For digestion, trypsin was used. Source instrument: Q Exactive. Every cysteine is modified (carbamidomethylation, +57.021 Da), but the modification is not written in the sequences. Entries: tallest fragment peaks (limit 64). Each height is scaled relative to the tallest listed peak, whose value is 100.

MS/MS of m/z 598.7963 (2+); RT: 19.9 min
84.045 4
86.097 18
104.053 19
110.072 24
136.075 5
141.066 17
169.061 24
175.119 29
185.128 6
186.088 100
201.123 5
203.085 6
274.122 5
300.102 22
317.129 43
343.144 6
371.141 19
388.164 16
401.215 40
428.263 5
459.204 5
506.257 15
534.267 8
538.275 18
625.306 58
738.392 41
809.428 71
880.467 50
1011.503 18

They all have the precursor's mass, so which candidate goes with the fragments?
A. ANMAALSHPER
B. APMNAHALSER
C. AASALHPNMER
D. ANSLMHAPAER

Answer: A

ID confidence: 99%
Matched peaks: immonium E-H2O (84.05), immonium L/I (86.10), immonium M (104.05), immonium H (110.07), b2-NH3 (169.06), y1 (175.12), internal AL (185.13), b2 (186.09), internal LS (201.12), internal MA (203.09), internal MAA (274.12), b3-NH3 (300.10), b3 (317.13), b4-NH3 (371.14), b4 (388.16), y3 (401.22), b5 (459.20), y9²⁺ (506.26), y4 (538.28), y5 (625.31), y6 (738.39), y7 (809.43), y8 (880.47), y9 (1011.50)